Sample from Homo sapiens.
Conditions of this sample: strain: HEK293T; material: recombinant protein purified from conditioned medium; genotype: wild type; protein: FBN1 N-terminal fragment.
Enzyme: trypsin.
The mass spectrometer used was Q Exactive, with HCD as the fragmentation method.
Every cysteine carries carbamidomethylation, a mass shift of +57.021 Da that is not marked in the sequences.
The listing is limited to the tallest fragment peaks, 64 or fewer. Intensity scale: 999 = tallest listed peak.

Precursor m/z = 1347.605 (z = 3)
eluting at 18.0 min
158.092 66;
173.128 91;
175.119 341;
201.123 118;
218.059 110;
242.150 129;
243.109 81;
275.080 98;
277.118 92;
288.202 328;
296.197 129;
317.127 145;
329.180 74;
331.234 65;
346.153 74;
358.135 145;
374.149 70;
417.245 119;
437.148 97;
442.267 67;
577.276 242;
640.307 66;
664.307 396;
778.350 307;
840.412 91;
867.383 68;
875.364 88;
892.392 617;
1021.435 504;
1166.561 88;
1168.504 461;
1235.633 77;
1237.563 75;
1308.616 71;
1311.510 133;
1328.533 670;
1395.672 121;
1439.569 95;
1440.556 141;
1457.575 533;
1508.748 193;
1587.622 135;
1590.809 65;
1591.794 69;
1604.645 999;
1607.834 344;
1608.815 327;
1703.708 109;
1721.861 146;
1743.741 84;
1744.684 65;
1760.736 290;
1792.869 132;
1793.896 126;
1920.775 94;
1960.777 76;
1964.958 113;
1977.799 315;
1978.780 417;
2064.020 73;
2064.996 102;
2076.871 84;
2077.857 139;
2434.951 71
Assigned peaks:
y1-NH3 158.092
a2 173.128
y1 175.119
b2 201.123
int GC 218.059
int LQ 242.150
int QN 243.109
int GCG 275.080
int FE 277.118
y2 288.202
b3-H2O 296.197
int VGC 317.127
int SLQ 329.180
int ENN 358.135
int VGCG 374.149
y3 417.245
int FEC 437.148
b4 442.267
y4 577.276
y5 664.307
y6 778.350
b8-NH3 840.412
y7-NH3 875.364
y7 892.392
y8 1021.435
y9 1168.504
b11 1235.633
y10-NH3 1311.510
y10 1328.533
b12 1395.672
y11-H2O 1439.569
y11-NH3 1440.556
y11 1457.575
b13 1508.748
y12-NH3 1587.622
y12 1604.645
y13 1703.708
b15 1721.861
y14 1760.736
y15 1920.775
b18 1964.958
y16 1977.799
b19 2064.020
y17 2076.871
y17 13C 2077.857
What it could be:
1) LSLQNTAEIQHCLVNAGDVGCGVFECFENNSCEIR (firm)
Calculated monoisotopic mass: 4039.7921 Da; Matched intensity: 80%; Cleavages seen: 23 of 34; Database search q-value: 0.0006; Measured neutral mass: 4039.793 Da; Residues the ladder does not order: L1-S2, L3-Q4, N5-H11, V14-N15, A16-D18